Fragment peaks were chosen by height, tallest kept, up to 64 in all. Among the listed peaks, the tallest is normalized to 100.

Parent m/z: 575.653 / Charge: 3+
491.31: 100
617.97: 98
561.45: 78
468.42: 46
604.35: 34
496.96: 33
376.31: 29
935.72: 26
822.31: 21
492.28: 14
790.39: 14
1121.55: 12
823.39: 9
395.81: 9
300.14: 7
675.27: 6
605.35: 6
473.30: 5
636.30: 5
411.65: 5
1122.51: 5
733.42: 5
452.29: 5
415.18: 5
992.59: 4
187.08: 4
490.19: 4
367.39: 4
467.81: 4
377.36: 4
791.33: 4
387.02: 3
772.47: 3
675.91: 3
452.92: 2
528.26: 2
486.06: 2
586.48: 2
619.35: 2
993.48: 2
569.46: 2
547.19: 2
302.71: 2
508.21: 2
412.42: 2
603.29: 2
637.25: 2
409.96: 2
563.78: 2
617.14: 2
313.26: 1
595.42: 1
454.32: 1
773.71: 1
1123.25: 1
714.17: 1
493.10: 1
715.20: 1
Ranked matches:
1) (tmt)-MFGAWLGELDK(tmt) 99%
Mods: a TMT 6/10/11-plex tag on the N-terminus and a TMT 6/10/11-plex tag on K11
Chemical formula: C75[13C]8H127N15[15N]2O20S
Calculated monoisotopic mass: 1723.9373 Da
Matched intensity: 87%
Backbone bonds with an ion: 7 of 10
Protein match: Ras-associated and pleckstrin homology domains-containing protein 1 (RAPH1, Q70E73)
Organism: Homo sapiens
Residues whose order the peaks leave open: M1-A4
Peak identities:
491.31: 100 = y2
617.97: 98 = b9++
561.45: 78 = b8++
468.42: 46 = b6++
604.35: 34 = y3
496.96: 33 = b7++
376.31: 29 = y1
935.72: 26 = ?
822.31: 21 = b5
492.28: 14 = y2 iso1
790.39: 14 = y5
1121.55: 12 = b8
823.39: 9 = b5 iso1
395.81: 9 = y5++
300.14: 7 = ?
675.27: 6 = b10++
605.35: 6 = y3 iso1
473.30: 5 = y2-H2O
636.30: 5 = b4
411.65: 5 = b5++
1122.51: 5 = b8 iso1
733.42: 5 = y4
452.29: 5 = y6++
415.18: 5 = ?
992.59: 4 = b7
187.08: 4 = ?
490.19: 4 = b2-H2O
367.39: 4 = y4++
467.81: 4 = ?
377.36: 4 = y1 iso1
791.33: 4 = y5 iso1
387.02: 3 = ?
772.47: 3 = y5-H2O
675.91: 3 = ?
452.92: 2 = ?
528.26: 2 = ?
486.06: 2 = ?
586.48: 2 = ?
619.35: 2 = ?
993.48: 2 = b7 iso1
569.46: 2 = ?
547.19: 2 = ?
302.71: 2 = ?
508.21: 2 = ?
412.42: 2 = ?
603.29: 2 = ?
637.25: 2 = b4 iso1
409.96: 2 = ?
563.78: 2 = ?
617.14: 2 = ?
313.26: 1 = ?
595.42: 1 = ?
454.32: 1 = ?
773.71: 1 = ?
1123.25: 1 = ?
714.17: 1 = ?
493.10: 1 = ?
715.20: 1 = ?

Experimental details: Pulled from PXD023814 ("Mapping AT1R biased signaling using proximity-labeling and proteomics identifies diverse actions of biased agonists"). The sample originates from Homo sapiens. Conditions of this sample: material: cells (streptavidin-enriched proximity-labeled proteins); genotype: doxycycline-inducible AT1R-APEX overexpression; extract: biotin-streptavidin enrichment; method: TMT multiplexed labeling, Orbitrap. The proteins were cleaved with trypsin. Which fragmentation method? CID. Expect fragment mass errors of up to 0.5 m/z.